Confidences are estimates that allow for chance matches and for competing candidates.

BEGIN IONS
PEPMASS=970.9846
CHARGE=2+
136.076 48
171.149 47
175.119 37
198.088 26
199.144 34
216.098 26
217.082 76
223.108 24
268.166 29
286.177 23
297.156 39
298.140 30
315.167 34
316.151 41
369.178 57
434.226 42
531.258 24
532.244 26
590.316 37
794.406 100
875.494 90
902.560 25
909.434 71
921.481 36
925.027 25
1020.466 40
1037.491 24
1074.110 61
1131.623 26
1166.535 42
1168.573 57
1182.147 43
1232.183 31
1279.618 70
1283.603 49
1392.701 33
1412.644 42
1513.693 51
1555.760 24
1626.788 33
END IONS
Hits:
1. QSVAYILEQN(deam)GFGVSEAK: almost certain, 99%
Mods: deamidation on N10
Formula: C86H133N21O30
Calculated monoisotopic mass: 1939.9527 Da
Error: +1.0 ppm
Intensity explained: 54%
Cleavages seen: 11 of 17
Observed mass: 1939.955 Da
Residues the ladder does not order: Q1-S2, G11-F12, G13-V14, S15-K18
Peak assignments: imm. Y (136.076), b2-H2O (198.088), b2 (216.098), int. SE (217.082), b3-H2O (297.156), b3-NH3 (298.140), b3 (315.167), int. VSE (316.151), b4-NH3 (369.178), y4 (434.226), b5-H2O (531.258), b5-NH3 (532.244), y6 (590.316), y8 (794.406), y9 (909.434), y10-NH3 (1020.466), y10 (1037.491), y11 (1166.535), y12 (1279.618), y13 (1392.701), y14 (1555.760)

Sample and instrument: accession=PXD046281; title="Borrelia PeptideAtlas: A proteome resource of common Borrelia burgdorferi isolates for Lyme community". Sample species: Borreliella burgdorferi. Sample details: run type: fraction series; strain: B31-5A4; extract: total proteome, high pH reversed-phase fractionation; fraction: fraction 13.